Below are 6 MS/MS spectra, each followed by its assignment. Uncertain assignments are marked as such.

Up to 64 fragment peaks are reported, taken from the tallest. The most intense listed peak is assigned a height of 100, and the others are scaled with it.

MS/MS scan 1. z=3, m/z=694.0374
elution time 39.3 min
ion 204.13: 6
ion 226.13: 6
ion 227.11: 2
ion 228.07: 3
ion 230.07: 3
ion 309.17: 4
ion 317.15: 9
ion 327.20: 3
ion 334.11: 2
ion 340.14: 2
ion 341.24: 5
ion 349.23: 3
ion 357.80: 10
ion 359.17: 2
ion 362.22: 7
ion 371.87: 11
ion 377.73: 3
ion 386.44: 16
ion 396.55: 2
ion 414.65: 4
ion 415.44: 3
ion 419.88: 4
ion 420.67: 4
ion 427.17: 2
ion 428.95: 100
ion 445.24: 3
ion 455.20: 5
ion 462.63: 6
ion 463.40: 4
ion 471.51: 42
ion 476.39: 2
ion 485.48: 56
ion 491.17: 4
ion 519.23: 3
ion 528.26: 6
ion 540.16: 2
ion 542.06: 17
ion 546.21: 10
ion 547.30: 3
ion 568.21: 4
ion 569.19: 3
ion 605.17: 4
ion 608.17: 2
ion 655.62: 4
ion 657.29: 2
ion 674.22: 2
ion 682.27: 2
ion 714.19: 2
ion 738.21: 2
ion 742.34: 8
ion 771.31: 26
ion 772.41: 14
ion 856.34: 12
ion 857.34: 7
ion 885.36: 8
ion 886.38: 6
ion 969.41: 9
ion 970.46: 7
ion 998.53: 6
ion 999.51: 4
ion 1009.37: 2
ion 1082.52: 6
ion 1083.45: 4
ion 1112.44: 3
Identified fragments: y2 +GK 204.13 | y3 +L 317.15 | y4 +Q 445.24 | y5 +T 546.21 | y7 +PQ 771.31 | y7^2 386.44 | y8 +N 885.36 | y9 +L 998.53 | b3 +[-17.0265]-QLH 362.22 | b4 +E 491.17 | b5 +N 605.17 | b6 +H 742.34 | b6^2 371.87 | b7 +N 856.34 | b7^2 428.95 | b8 +I 969.41 | b8^2 485.48 | b9 +L 1082.52 | b9^2 542.06 | y4-18 427.17 | y5-18 528.26 | a3 334.11 | y7 13C 772.41 | b7 13C 857.34 | b8 13C 970.46 | y9 13C 999.51 | b9 13C 1083.45
Putative peptide: [-17.0265]-QLHENHNILLNPQTQLGK
Est. probability: 0.99
Theoretical neutral mass: 2079.0861 Da
Mass error: +2.0 ppm
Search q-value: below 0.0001
Protein's organism: Bacillus subtilis

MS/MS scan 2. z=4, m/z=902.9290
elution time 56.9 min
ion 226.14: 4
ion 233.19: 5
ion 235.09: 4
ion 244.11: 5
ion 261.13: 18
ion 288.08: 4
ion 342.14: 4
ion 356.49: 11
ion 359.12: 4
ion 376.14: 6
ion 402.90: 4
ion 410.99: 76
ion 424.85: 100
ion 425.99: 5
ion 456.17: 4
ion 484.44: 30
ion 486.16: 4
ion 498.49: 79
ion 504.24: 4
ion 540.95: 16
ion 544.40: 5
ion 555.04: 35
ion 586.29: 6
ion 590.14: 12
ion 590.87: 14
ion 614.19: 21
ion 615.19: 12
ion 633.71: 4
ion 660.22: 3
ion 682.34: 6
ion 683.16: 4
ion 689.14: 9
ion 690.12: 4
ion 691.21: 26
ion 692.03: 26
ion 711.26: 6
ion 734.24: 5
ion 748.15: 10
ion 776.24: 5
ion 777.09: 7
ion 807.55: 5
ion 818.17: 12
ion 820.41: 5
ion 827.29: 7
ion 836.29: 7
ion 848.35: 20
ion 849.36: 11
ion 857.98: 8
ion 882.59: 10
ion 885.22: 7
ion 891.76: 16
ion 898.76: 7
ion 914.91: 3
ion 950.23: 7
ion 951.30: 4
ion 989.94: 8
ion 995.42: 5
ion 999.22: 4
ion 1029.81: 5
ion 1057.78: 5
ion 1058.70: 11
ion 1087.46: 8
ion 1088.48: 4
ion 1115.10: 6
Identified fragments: y2 +NK 261.13 | y3 +D 376.14 | y4 +Q 504.24 | y6 +GQ 689.14 | y7 +F 836.29 | y9 +HN 1087.46 | b5 711.26 | b5^2 356.49 | b6 +H 848.35 | b6^2 424.85 | b7 +F 995.42 | b7^2 498.49 | b8^2 +I 555.04 | b9^2 +A 590.14 | b10^2 +S 633.71 | b11^2 +D 691.21 | b12^2 +L 748.15 | b15^2 +GTE 891.76 | y2-17 244.11 | y3-17 359.12 | y4-18 486.16 | b15-18^2 882.59 | a4 586.29 | a6 820.41 | b4 or y5-18 614.19 | y6 13C 690.12 | b6 13C 849.36 | y9 13C 1088.48
Putative peptide: FRYFPHFIASDLGTEITYFSEHNFGQQDNK
Est. probability: 0.99
Theoretical neutral mass: 3607.6797 Da
Mass error: +2.0 ppm
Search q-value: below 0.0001
Protein's organism: Bacillus subtilis

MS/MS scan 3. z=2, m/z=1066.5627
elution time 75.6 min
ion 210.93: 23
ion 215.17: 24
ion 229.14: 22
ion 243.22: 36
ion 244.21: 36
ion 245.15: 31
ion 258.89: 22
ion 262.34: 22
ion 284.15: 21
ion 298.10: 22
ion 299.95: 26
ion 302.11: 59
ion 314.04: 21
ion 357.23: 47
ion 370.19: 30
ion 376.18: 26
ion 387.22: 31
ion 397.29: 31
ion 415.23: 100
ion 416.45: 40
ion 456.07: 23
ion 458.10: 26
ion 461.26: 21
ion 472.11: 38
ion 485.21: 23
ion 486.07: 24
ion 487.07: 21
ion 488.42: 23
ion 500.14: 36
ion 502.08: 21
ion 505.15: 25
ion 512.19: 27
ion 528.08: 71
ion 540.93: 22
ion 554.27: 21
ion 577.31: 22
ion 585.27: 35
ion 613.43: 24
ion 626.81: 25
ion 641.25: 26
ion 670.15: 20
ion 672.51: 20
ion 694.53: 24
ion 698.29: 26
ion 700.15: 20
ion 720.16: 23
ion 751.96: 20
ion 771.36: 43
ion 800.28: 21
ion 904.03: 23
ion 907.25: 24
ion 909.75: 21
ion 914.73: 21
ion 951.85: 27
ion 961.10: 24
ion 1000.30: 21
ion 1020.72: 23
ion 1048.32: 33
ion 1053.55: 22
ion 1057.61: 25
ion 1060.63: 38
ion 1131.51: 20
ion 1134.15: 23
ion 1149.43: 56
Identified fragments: y4 488.42 | y10 1048.32 | y11 +T 1149.43 | b3 +DGE 302.11 | b4 +L 415.23 | b5 +I 528.08 | b6 +I 641.25 | b7 +G 698.29 | y7-17 800.28 | y11-18 1131.51 | a5 500.14 | a7 670.15 | precursor-18^2 1057.61
Putative peptide: DGELIIGWVTGSSIESILDK
Est. probability: 0.50
Other contenders: DGELIIGWVTGSSIESIIDK (confidence 0.50)
Mass alone cannot separate the I and L versions.

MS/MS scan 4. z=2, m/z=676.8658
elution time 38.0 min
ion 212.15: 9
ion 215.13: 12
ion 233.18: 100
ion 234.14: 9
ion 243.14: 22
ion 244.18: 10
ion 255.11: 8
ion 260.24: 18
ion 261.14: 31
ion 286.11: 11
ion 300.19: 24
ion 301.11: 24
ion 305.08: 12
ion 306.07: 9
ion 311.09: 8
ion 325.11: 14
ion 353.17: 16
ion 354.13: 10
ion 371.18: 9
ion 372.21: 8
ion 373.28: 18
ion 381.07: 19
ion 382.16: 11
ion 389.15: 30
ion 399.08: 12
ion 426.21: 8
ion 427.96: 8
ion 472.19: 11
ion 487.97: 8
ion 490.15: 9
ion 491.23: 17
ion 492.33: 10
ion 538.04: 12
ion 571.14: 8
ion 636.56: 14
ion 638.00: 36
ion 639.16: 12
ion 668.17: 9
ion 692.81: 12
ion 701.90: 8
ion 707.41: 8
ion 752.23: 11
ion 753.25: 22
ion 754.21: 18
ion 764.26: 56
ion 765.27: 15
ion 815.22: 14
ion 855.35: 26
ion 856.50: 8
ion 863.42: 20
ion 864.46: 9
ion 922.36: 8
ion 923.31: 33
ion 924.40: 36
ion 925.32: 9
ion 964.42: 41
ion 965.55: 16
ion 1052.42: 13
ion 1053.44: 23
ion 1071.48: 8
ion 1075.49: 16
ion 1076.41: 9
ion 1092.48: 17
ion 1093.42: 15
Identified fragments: y2 +LK 260.24 | y3 +L 373.28 | y6 +NGY 707.41 | y7 +G 764.26 | y8 +V 863.42 | y9 +T 964.42 | y10 +Q 1092.48 | b2 +M[+15.9949]L 261.14 | b3 +Q 389.15 | b4 +T 490.15 | b3-18 371.18 | b4-18 472.19 | b5-18 571.14 | a2 233.18 | b2-18 or y2-17 243.14 | b10-18 or y10-17 1075.49 | y7 13C 765.27 | y8 13C 864.46 | y9 13C 965.55
Putative peptide: M[+15.9949]LQTVGNGYLLK
Est. probability: 0.99
Theoretical neutral mass: 1351.7170 Da
Mass error: +0.1 ppm
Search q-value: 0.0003
Protein's organism: Bacillus subtilis

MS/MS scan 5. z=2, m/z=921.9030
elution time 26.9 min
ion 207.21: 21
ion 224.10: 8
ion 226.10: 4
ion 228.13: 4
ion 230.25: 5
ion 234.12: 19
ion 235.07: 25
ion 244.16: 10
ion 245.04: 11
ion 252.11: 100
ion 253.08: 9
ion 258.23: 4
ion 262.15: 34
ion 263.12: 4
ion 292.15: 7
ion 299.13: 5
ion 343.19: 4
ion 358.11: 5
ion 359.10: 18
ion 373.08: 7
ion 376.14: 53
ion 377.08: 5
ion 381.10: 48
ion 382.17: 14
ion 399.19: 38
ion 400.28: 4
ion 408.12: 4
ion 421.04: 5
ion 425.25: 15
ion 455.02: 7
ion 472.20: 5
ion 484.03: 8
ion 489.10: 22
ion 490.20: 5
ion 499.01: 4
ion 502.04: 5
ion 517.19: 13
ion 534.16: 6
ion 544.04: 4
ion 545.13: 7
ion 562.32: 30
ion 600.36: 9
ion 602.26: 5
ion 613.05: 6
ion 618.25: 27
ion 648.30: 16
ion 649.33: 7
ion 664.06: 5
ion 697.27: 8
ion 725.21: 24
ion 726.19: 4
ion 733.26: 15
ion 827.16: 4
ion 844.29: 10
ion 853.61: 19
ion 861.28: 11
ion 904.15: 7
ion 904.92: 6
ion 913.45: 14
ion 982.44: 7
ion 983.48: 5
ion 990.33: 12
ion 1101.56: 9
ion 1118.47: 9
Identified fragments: y2 +DK 262.15 | y3 +N 376.14 | y4 +I 489.10 | y5 +E 618.25 | y6 +D 733.26 | y7 +Q 861.28 | y8 +E 990.33 | y9 +Q 1118.47 | b2 +HN 252.11 | b3 +F 399.19 | b4 +Y 562.32 | b5 +Y 725.21 | b7 +QE 982.44 | y2-18 244.16 | y2-17 245.04 | y3-18 358.11 | y3-17 359.10 | y4-17 472.20 | y5-18 600.36 | b2-18 234.12 | b2-17 235.07 | b3-18 381.10 | b4-18 544.04 | b4-17 545.13 | a2 224.10 | a4 534.16 | a5 697.27 | y7-17 or y13-18^2 844.29 | y13^2 or b6 853.61 | y3 13C 377.08 | b3 13C 400.28 | y4 13C 490.20 | b5 13C 726.19
Putative peptide: HNFYYQEQDEINDK
Est. probability: 0.99
Theoretical neutral mass: 1841.7857 Da
Mass error: +3.1 ppm
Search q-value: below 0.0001
Protein's organism: Bacillus subtilis

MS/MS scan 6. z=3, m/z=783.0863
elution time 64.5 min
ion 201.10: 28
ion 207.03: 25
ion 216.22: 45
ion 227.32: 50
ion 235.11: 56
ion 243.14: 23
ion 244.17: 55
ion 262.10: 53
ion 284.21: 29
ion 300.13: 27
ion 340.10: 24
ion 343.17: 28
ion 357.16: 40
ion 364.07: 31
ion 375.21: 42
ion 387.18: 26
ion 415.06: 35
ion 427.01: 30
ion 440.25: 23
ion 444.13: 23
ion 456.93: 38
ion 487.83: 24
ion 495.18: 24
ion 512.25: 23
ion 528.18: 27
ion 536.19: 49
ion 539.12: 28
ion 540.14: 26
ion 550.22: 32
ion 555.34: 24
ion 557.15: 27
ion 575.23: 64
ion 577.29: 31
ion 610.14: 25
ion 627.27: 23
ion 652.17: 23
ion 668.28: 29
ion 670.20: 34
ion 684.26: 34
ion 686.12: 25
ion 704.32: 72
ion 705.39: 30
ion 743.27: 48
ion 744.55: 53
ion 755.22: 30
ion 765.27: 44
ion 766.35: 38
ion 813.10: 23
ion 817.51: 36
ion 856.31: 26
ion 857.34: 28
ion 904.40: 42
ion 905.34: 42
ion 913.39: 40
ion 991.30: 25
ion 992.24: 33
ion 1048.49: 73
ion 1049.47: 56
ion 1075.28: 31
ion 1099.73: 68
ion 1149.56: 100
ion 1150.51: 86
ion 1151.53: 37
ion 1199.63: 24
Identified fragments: y2 +DK 262.10 | y3 +L 375.21 | y6 +ESI 704.32 | y7 +I 817.51 | y8 +S 904.40 | y9 +S 991.30 | y10 +G 1048.49 | y11 +T 1149.56 | b2 +SK 216.22 | b7 743.27 | b8 +I 856.31 | b9 +G 913.39 | b10^2 +W 550.22 | y5 or y11^2 575.23 | y6 13C 705.39 | y10 13C 1049.47 | y11 13C 1150.51
Putative peptide: SKDGELIIGWVTGSSIESILDK
Est. probability: 0.50
Other contenders: SKDGELIIGWVTGSSIESIIDK (confidence 0.50)
Mass alone cannot separate the I and L versions.

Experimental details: The sample under study is from Bacillus subtilis subsp. subtilis NCIB 3610 = ATCC 6051 = DSM 10. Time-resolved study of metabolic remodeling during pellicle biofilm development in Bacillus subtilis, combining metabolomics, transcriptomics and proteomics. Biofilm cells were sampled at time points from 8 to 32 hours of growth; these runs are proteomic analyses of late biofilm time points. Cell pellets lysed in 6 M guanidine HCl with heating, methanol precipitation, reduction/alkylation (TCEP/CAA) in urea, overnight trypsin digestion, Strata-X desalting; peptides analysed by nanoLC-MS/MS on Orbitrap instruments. enzyme=trypsin. Fragmentation was carried out by HCD. Low-resolution MS/MS; allow 0.5 m/z on fragment masses.